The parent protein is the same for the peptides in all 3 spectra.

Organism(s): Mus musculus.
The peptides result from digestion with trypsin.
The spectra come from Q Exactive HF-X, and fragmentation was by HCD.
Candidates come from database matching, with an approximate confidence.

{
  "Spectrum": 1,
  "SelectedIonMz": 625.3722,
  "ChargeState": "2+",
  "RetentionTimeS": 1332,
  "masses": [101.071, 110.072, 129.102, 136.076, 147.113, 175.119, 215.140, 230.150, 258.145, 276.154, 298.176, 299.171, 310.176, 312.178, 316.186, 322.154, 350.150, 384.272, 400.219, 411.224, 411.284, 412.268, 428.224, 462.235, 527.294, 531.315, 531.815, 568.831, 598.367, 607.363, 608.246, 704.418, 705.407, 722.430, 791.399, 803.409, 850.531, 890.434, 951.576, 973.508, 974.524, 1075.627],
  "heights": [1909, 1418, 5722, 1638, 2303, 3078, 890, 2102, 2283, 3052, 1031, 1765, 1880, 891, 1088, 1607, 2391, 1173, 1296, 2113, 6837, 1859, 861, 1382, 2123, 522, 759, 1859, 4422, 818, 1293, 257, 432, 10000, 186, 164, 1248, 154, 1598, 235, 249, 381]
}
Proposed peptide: IGQTKPTIVHR
P(correct): 99%
Other candidates: none close
What each peak is: 175.119 is y1 +R; 312.178 is y2 +H; 722.430 is y6; 850.531 is y7 +K; 951.576 is y8 +T; 568.831 is y10²⁺ +GQ; 299.171 is b3 +IGQ; 400.219 is b4 +T; 1075.627 is b10; 704.418 is y6-H2O; 705.407 is y6-NH3; 531.315 is y9-H2O²⁺; 607.363 is b6-H2O; 101.071 is imm Q; 110.072 is imm H

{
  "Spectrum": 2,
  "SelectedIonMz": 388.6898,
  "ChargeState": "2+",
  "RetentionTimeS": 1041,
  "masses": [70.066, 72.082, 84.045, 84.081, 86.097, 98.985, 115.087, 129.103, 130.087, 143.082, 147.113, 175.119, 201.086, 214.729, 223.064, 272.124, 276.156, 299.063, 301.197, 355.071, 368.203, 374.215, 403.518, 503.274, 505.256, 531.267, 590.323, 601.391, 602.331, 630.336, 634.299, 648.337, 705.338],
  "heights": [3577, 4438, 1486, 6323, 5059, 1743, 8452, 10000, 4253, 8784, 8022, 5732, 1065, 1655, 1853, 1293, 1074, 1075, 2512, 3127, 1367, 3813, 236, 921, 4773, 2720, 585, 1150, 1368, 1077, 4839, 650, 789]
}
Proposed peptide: AAEMAQR
P(correct): 99%
Other candidates: none close
What each peak is: 175.119 is y1 +R; 374.215 is y3 +AQ; 505.256 is y4 +M; 634.299 is y5 +E; 705.338 is y6 +A; 143.082 is b2 +AA; 272.124 is b3 +E; 115.087 is a2; 84.045 is imm E-H2O

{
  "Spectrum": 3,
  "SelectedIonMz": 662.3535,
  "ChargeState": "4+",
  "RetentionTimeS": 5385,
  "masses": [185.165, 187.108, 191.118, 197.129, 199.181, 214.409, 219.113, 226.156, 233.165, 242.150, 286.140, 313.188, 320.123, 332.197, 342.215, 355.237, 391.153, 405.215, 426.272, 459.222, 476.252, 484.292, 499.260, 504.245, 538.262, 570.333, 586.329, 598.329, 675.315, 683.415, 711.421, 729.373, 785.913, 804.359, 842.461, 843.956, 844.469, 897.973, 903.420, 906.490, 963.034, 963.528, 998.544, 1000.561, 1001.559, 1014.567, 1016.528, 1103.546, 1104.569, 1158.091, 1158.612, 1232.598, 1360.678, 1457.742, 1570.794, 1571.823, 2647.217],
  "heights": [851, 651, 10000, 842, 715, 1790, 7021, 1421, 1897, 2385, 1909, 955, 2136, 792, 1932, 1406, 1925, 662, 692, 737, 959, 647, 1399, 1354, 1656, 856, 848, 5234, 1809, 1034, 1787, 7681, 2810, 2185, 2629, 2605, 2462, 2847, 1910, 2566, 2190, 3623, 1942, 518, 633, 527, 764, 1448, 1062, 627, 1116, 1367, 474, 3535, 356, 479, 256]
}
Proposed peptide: AFLGDFALQLLPKESLVEHFSER
P(correct): 99%
Other candidates: none close
What each peak is: 538.262 is y4; 675.315 is y5 +H; 804.359 is y6 +E; 903.420 is y7 +V; 1016.528 is y8 +L; 1103.546 is y9 +S; 1232.598 is y10 +E; 1360.678 is y11 +K; 1457.742 is y12 +P; 729.373 is y12²⁺; 1570.794 is y13 +L; 785.913 is y13²⁺; 842.461 is y14²⁺ +L; 906.490 is y15²⁺ +Q; 963.034 is y16²⁺ +L; 998.544 is y17²⁺ +A; 1158.091 is y20²⁺ +GDF; 219.113 is b2 +AF; 332.197 is b3 +L; 504.245 is b5 +GD; 897.973 is y15-NH3²⁺; 191.118 is a2; 476.252 is a5; 226.156 is int(PK); 242.150 is int(LQ); 286.140 is int(LGD); 313.188 is int(ALQ); 320.123 is int(GDF); 426.272 is int(ALQL); 963.528 is y16²⁺ M+1

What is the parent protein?
E3 ubiquitin-protein ligase SHPRH (Shprh, Q7TPQ3).